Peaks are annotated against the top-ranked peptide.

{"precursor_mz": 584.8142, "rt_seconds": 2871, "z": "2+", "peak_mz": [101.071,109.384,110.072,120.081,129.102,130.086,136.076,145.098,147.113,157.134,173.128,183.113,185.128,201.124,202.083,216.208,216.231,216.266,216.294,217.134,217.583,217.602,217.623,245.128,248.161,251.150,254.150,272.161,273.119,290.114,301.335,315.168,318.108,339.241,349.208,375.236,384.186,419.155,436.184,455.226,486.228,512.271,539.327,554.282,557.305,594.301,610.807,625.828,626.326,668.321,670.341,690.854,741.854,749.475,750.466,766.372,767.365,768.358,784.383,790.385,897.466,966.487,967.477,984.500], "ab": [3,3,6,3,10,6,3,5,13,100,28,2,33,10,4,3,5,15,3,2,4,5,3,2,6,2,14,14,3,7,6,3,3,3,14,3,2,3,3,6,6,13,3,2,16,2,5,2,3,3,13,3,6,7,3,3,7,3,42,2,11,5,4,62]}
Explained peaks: 147.113 [y1 +K] | 248.161 [y2 +T] | 349.208 [y3 +T] | 512.271 [y4 +Y] | 670.341 [y6 +SA] | 784.383 [y7 +N] | 897.466 [y8 +I] | 984.500 [y9 +S] | 185.128 [b2 +AI] | 272.161 [b3 +S] | 129.102 [y1-H2O] | 130.086 [y1-NH3] | 766.372 [y7-H2O] | 384.186 [y7-NH3²⁺] | 966.487 [y9-H2O] | 967.477 [y9-NH3] | 254.150 [b3-H2O] | 157.134 [a2] | 173.128 [internal IS-CO] | 183.113 [internal IS-H2O] | 201.124 [internal IS] | 202.083 [internal NS] | 273.119 [internal NSA] | 315.168 [internal SIN] | 436.184 [internal NSAY] | 136.076 [imm. Y]
Sequences that fit:
#1 AISINSAYTTK (99%)
Modified residues: none
Formula: C51H85N13O18
Theoretical neutral mass: 1167.6136 Da
Intensity explained: 72%
Protein match: Calcium-transporting ATPase (Atp2b3, Q0VF55)
Protein's organism: Mus musculus
Termini: one end was not made by the enzyme

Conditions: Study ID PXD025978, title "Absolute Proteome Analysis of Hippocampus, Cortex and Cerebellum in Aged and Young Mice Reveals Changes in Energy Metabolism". Species of origin: Mus musculus. Recorded for this sample: strain: C57BL/10J; extract: SDS lysate, MED FASP LysC and trypsin digest. The digestion used trypsin. Recorded with HCD fragmentation (instrument: Q Exactive HF).